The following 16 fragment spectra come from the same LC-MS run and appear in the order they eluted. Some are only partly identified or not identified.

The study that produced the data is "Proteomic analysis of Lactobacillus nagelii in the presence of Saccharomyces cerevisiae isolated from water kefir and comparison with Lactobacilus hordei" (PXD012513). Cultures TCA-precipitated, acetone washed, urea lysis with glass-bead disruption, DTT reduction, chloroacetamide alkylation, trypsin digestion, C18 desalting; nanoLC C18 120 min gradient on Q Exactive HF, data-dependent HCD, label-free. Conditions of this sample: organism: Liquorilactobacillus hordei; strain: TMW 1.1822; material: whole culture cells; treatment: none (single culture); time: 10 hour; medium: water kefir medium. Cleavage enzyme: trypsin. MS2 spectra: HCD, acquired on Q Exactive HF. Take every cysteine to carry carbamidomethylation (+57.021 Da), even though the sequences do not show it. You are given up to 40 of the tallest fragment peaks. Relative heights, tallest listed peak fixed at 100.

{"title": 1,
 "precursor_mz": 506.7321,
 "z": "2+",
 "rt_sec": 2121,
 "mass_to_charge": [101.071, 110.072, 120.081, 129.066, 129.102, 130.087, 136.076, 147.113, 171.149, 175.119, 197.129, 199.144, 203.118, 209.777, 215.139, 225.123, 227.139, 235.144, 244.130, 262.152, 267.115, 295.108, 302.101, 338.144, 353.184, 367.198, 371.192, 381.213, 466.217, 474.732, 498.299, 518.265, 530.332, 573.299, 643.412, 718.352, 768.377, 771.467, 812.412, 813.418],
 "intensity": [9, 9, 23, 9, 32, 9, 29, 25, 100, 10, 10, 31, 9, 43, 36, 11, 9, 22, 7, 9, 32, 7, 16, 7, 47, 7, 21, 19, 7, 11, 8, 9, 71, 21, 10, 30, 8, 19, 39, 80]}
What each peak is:
147.113,y1
381.213,y3
518.265,y4
718.352,y6
295.108,b2
129.102,y1-H2O
130.087,y1-NH3
267.115,a2
474.732,parent-CH4SO^2
110.072,H immonium
120.081,F immonium
Proposed peptide: M[Oxidation]FAEHFSK
Est. probability: 0.99

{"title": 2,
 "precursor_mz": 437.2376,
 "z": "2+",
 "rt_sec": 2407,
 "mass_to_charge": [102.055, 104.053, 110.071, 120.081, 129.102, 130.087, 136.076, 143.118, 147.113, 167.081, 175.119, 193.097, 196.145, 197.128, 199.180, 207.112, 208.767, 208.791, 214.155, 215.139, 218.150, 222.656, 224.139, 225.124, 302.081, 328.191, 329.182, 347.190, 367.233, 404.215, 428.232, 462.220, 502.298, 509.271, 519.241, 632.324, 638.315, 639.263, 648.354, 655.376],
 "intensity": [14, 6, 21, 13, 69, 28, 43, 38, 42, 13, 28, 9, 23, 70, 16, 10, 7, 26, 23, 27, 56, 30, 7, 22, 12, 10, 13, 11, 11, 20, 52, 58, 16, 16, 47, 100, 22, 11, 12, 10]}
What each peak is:
147.113,y1
218.150,y2
347.190,y3
462.220,y4
632.324,y6
129.102,y1-H2O
130.087,y1-NH3
329.182,y3-H2O
224.139,b2-H2O
225.124,b2-NH3
509.271,b5-H2O
638.315,b6-H2O
214.155,a2
428.232,parent-H2O^2
102.055,E immonium
Proposed peptide: QLGIDEAK
Est. probability: 0.99

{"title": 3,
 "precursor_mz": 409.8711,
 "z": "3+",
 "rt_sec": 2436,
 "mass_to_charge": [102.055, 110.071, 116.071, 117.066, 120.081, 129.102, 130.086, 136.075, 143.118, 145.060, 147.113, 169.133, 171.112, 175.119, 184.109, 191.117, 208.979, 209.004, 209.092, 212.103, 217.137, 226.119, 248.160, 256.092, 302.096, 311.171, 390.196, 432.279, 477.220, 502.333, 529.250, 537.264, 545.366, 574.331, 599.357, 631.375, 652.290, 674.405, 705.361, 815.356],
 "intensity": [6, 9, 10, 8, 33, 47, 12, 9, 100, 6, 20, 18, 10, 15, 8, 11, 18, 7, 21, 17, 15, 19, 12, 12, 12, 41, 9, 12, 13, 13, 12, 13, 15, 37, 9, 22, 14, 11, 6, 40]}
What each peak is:
147.113,y1
390.196,y3
537.264,y4
652.290,y5
815.356,y6
529.250,y8^2
171.112,b2
129.102,y1-H2O
130.086,y1-NH3
143.118,a2
102.055,E immonium
120.081,F immonium
136.075,Y immonium
Proposed peptide: GINKYDFNEK
Est. probability: 0.99

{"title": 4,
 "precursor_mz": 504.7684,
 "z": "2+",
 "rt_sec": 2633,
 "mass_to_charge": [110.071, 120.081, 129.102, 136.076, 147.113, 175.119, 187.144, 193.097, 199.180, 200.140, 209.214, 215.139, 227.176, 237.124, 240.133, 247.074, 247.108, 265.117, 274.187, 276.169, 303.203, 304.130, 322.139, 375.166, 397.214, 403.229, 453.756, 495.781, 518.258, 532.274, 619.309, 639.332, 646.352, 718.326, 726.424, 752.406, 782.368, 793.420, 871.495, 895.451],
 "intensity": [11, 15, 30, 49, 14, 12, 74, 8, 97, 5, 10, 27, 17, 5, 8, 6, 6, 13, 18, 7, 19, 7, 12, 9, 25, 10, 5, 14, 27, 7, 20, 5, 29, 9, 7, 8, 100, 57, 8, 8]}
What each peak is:
147.113,y1
303.203,y3
532.274,y5
619.309,y6
782.368,y7
895.451,y8
227.176,b2
129.102,y1-H2O
199.180,a2
136.076,Y immonium
Proposed peptide: LIYSNDGVK
Est. probability: 0.90
Likely also present: TLFKDEVR (2+), giving y1 175.119, b2 215.139, y2 274.187, y3 403.229, y4 518.258, y5 646.352, y6 793.420

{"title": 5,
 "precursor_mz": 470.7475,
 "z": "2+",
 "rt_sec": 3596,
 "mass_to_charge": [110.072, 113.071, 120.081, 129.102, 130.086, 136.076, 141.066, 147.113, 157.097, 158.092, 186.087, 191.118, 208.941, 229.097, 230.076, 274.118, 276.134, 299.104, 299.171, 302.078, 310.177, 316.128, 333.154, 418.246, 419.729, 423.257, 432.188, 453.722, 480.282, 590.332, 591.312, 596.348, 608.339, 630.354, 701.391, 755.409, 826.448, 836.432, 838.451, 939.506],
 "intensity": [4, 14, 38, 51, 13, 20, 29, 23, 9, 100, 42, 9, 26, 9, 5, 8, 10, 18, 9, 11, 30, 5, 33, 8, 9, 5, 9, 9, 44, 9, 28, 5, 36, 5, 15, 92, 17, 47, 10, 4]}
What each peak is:
147.113,y1
310.177,y2
423.257,y3
480.282,y4
608.339,y5
755.409,y6
826.448,y7
186.087,b2
333.154,b3
129.102,y1-H2O
130.086,y1-NH3
591.312,y5-NH3
316.128,b3-NH3
158.092,a2
276.134,int. FQ
299.171,int. QGL
120.081,F immonium
136.076,Y immonium
Proposed peptide: NAFQGLYK
Est. probability: 0.99
Likely also present: GVTTITHADNILR (3+), giving b2 157.097, y5 630.354, y6 701.391, y7 838.451, y8 939.506

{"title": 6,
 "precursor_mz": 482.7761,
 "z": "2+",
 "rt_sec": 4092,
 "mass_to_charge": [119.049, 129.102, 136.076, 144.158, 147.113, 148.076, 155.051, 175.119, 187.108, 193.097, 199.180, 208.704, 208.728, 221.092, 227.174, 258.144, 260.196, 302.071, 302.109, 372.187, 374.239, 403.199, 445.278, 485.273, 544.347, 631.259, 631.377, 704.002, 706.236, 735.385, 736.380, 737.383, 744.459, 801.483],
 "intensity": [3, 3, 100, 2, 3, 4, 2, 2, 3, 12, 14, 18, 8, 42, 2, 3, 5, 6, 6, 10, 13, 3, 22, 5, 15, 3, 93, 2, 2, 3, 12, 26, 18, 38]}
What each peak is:
147.113,y1
260.196,y2
374.239,y3
445.278,y4
544.347,y5
631.377,y6
744.459,y7
801.483,y8
221.092,b2
129.102,y1-H2O
403.199,b4-H2O
193.097,a2
187.108,int. SV
258.144,int. GIS
372.187,int. SVAN
136.076,Y immonium
Proposed peptide: YGISVANLK
Est. probability: 0.99

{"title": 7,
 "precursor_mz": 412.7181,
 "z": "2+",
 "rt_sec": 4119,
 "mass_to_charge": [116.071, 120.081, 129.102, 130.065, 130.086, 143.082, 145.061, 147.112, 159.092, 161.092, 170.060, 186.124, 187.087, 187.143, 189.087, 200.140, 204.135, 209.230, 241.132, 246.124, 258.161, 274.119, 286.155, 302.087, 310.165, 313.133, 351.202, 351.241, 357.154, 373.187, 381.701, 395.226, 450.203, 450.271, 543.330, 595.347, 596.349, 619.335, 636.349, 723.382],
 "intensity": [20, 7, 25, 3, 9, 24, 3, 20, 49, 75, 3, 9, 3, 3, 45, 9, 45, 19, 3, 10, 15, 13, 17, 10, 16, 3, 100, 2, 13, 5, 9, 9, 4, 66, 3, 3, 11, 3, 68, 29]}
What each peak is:
147.112,y1
204.135,y2
351.202,y3
450.271,y4
636.349,y5
723.382,y6
189.087,b2
129.102,y1-H2O
130.086,y1-NH3
186.124,y2-H2O
310.165,y5-NH3^2
357.154,b3-H2O
161.092,a2
246.124,int. SW-CO
258.161,int. WV-CO
274.119,int. SW
286.155,int. WV
373.187,int. SWV
120.081,F immonium
159.092,W immonium
Proposed peptide: TSWVFGK
Est. probability: 0.99

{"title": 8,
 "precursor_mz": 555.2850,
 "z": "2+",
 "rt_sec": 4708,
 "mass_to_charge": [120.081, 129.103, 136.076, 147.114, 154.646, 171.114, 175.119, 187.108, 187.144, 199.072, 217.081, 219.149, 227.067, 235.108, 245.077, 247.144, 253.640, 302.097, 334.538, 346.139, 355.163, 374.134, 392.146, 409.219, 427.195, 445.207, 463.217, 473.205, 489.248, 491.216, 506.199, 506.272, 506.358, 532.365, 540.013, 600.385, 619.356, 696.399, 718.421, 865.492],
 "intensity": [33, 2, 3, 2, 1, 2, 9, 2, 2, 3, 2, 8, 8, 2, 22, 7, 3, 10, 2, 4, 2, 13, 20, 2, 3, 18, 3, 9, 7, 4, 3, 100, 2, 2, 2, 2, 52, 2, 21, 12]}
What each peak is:
175.119,y1
409.219,y3
506.272,y4
253.640,y4^2
619.356,y5
718.421,y6
865.492,y7
245.077,b2
392.146,b3
491.216,b4
489.248,y4-NH3
227.067,b2-H2O
374.134,b3-H2O
473.205,b4-H2O
217.081,a2
463.217,a4
219.149,int. FV-CO
235.108,int. AY
247.144,int. FV
120.081,F immonium
136.076,Y immonium
Proposed peptide: EDFVLPAYR
Est. probability: 0.99

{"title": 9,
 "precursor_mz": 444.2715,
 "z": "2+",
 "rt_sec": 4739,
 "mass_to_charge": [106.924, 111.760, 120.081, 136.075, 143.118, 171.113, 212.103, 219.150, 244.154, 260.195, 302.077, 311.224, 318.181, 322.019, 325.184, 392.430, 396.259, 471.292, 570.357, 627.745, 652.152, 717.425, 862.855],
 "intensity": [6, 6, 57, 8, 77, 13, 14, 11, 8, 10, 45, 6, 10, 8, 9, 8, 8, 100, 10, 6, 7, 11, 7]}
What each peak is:
260.195,y2
471.292,y4
570.357,y5
717.425,y6
171.113,b2
318.181,b3
143.118,a2
212.103,int. PN
325.184,int. PNI
120.081,F immonium
Proposed peptide: GLFVPNIK
Est. probability: 0.99

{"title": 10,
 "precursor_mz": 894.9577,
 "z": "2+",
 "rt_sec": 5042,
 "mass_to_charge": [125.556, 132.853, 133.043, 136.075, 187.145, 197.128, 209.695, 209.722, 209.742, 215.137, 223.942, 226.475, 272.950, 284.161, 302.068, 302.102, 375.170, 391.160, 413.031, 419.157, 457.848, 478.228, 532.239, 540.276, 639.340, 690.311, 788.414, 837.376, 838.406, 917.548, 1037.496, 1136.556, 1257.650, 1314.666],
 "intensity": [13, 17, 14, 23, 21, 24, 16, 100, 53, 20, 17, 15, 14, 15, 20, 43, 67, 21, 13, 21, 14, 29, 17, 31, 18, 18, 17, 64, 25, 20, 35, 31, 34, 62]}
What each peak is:
478.228,y4
690.311,y6
837.376,y7
1037.496,y9
1136.556,y10
838.406,y16^2
540.276,b6
Proposed peptide: LPAGSNIVTVFPDSSER
Est. probability: 0.90

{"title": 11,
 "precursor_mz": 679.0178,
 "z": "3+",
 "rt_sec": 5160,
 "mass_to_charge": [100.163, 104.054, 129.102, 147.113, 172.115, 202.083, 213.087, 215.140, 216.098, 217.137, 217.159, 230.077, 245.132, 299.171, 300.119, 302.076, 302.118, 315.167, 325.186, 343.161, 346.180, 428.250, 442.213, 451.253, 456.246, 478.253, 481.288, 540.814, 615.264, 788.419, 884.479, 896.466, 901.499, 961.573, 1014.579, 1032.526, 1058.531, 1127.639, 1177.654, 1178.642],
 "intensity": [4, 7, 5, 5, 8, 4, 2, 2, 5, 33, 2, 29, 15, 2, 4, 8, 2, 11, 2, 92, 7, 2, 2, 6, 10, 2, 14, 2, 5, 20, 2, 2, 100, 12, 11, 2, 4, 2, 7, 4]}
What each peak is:
147.113,y1
961.573,y8
481.288,y8^2
1177.654,y10
788.419,y14^2
245.132,b2
346.180,b3
129.102,y1-H2O
442.213,b4-H2O
217.137,a2
300.119,int. PDS
615.264,int. PDSVTD
104.054,M immonium
Proposed peptide: MLTNPDSVTDPSLKEFIK
Est. probability: 0.90

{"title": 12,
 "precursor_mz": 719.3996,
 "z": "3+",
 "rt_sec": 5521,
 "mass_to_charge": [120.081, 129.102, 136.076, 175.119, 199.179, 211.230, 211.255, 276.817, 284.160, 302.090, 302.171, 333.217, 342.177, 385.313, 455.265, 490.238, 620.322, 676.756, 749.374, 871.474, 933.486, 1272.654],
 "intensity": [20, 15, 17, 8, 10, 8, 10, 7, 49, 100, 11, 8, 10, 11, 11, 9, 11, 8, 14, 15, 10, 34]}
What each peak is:
333.217,y3
620.322,y6
749.374,y7
933.486,y9
1272.654,y12
871.474,y16^2
302.171,b3
129.102,y1-H2O
284.160,b3-H2O
342.177,int. LNN
455.265,int. LLNN
Proposed peptide: STLLNNLKPELALETGEVSK
Est. probability: 0.90

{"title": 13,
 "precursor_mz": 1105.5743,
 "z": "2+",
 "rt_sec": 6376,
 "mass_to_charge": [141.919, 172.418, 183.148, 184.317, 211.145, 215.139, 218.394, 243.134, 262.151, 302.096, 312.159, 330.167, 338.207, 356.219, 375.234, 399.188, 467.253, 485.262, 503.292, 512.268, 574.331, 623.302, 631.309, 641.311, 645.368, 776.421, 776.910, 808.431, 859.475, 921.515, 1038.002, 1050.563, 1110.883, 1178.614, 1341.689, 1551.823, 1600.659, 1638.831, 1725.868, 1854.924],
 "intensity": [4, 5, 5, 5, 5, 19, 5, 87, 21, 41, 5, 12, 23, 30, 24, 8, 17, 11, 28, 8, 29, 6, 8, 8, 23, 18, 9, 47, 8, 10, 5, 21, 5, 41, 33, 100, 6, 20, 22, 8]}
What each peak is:
262.151,y2
375.234,y3
503.292,y4
574.331,y5
645.368,y6
808.431,y7
921.515,y8
1050.563,y9
1178.614,y10
1341.689,y11
1551.823,y13
776.421,y13^2
1638.831,y14
1725.868,y15
1854.924,y16
243.134,b2
356.219,b3
485.262,b4
338.207,b3-H2O
467.253,b4-H2O
641.311,b6-H2O
215.139,a2
183.148,int. PI-CO
211.145,int. PI
330.167,int. LES
631.309,int. PIYQE
Proposed peptide: ELLESSPIYQEIYAAQLSR
Est. probability: 0.99

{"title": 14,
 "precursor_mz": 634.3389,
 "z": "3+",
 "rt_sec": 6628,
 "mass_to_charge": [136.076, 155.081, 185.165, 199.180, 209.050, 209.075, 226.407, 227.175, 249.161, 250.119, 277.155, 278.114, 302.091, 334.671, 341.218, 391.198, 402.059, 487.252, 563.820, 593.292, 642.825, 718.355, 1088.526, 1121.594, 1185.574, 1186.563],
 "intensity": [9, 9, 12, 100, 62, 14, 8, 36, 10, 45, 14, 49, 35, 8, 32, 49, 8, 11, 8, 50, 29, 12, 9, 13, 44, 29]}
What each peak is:
487.252,y9^2
1088.526,y10
1185.574,y11
593.292,y11^2
642.825,y12^2
227.175,b2
341.218,b3
199.180,a2
249.161,int. YI-CO
250.119,int. NY-CO
277.155,int. YI
278.114,int. NY
391.198,int. LNY
136.076,Y immonium
Proposed peptide: LLNYIVPDVVHVM[Oxidation]MGGK
Est. probability: 0.50
Other candidates: LLNYIVPDVVHVMM[Oxidation]GGK (0.40)
These differ only in where the modification sits.

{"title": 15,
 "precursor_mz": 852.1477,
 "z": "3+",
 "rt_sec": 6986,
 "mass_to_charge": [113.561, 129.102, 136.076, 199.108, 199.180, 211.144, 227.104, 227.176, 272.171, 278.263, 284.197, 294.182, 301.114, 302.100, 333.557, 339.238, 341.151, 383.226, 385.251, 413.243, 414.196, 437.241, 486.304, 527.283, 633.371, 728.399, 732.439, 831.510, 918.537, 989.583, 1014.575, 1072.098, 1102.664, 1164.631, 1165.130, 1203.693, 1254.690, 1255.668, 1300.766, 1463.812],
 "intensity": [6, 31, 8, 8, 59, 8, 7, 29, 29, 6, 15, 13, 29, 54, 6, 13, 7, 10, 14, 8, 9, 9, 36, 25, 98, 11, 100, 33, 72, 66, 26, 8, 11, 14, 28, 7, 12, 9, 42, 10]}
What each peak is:
272.171,y2
385.251,y3
486.304,y4
633.371,y5
732.439,y6
831.510,y7
918.537,y8
989.583,y9
1102.664,y10
1203.693,y11
1300.766,y12
1463.812,y13
1014.575,y18^2
1164.631,y21^2
227.176,b2
284.197,b3
413.243,b4
527.283,b5
1254.690,b11
199.180,a2
199.108,int. PT
211.144,int. PI
227.104,int. PE
301.114,int. GEN
339.238,int. PIK
383.226,int. PTIA
414.196,int. LGEN
437.241,int. PEPI
728.399,int. PEPIKY
136.076,Y immonium
1165.130,y21^2 iso1
Proposed peptide: LLGENPEPIKYPTIASVVFTLPR
Est. probability: 0.99

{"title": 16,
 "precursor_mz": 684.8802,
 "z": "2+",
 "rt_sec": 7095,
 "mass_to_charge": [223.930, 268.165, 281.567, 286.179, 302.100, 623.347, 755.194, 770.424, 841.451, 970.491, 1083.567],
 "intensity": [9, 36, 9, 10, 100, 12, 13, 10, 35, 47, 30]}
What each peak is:
623.347,y5
770.424,y6
841.451,y7
970.491,y8
1083.567,y9
286.179,b3
268.165,b3-H2O
Proposed peptide: VSVLEAFYLATR
Est. probability: 0.90